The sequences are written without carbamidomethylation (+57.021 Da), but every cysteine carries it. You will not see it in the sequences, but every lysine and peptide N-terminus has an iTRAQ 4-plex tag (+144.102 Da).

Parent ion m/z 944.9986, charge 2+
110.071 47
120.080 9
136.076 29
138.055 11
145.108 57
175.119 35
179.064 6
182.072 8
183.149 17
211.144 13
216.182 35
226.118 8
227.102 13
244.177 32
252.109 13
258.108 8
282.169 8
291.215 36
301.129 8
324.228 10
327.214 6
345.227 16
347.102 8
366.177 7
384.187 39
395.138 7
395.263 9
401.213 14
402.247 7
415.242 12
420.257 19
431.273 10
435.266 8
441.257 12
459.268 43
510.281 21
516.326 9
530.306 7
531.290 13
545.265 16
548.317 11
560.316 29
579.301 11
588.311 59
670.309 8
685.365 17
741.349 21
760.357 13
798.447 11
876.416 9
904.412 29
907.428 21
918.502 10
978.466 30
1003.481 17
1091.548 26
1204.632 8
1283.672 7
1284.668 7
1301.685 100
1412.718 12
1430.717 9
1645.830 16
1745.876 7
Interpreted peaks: y1 +R (175.12), y3 +PE (401.21), y5 +GS (545.27), y7 +SQ (760.36), y8 +F (907.43), y9 +A (978.47), y10 +L (1091.55), y11 +I (1204.63), y12 +P (1301.69), y13 +E (1430.72), y15 +TN (1645.83), b1 +V (244.18), b2 +T (345.23), b3 +N (459.27), b4 +E (588.31), b5 +P (685.37), b6 +I (798.45), y3-NH3 (384.19), y12-H2O (1283.67), y12-NH3 (1284.67), y13-H2O (1412.72), b2-H2O (327.21), b3-H2O (441.26), a1 (216.18), a3 (431.27), a4 (560.32), int PI-CO (183.15), int PI (211.14), int EP (227.10), int PIL (324.23), int PILA (395.26), Imm-F (120.08), cleaved tag (145.11)
First choice: VTNEPILAFSQGSPER (confidence 0.99)
Modified residues: only the fixed ones | Calculated monoisotopic mass: 1887.9812 Da | Error: +0.8 ppm | Protein: Delta-1-pyrroline-5-carboxylate dehydrogenase, mitochondrial (Aldh4a1, Q8CHT0) | Species: Mus musculus | Precursor neutral mass: 1887.983 Da | Stretches of unproven order: S10-Q11, G12-S13, P14-E15

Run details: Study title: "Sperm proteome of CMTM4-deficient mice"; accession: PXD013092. Species of origin: Mus musculus. Experimental condition: material: sperm; itraq mix: Cmtm4 knockout and wild type. Peptides were generated by digestion with trypsin. MS instrument: Q Exactive.